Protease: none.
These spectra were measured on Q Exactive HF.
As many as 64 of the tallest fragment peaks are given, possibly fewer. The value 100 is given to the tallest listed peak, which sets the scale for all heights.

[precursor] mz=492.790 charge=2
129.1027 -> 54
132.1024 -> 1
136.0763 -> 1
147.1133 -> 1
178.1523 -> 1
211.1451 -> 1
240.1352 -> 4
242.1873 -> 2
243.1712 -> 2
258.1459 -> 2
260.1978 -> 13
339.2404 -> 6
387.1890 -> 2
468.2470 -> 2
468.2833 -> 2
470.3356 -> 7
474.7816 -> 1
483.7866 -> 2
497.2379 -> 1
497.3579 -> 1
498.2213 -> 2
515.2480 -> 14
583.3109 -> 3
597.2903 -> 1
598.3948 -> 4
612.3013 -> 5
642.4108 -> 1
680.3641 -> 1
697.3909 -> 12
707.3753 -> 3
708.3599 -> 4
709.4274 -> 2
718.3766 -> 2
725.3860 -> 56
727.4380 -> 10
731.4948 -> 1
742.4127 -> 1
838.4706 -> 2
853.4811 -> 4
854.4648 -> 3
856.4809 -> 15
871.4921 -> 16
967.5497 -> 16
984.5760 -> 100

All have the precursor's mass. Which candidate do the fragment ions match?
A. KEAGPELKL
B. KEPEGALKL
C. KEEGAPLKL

Candidate C. How many b and y ions match? 8 for A, 8 for B and 12 for C.

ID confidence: confident, 99%
Peak labels: p (984.58); b7 (725.39); y8 (856.48); b5 (515.25); y2 (260.20); a7 (697.39); y7 (727.44); y4 (470.34); int PLK (339.24); b6 (612.30); b2-H2O (240.14); b8 (853.48); b7-NH3 (708.36); y6 (598.39); b7-H2O (707.38); p-H2O++ (483.79); y8-H2O (838.47); b5-NH3 (498.22); b2 (258.15); y2-H2O (242.19); y7-H2O (709.43); b3 (387.19); y2-NH3 (243.17); int PL (211.15); y1 (132.10); b5-H2O (497.24)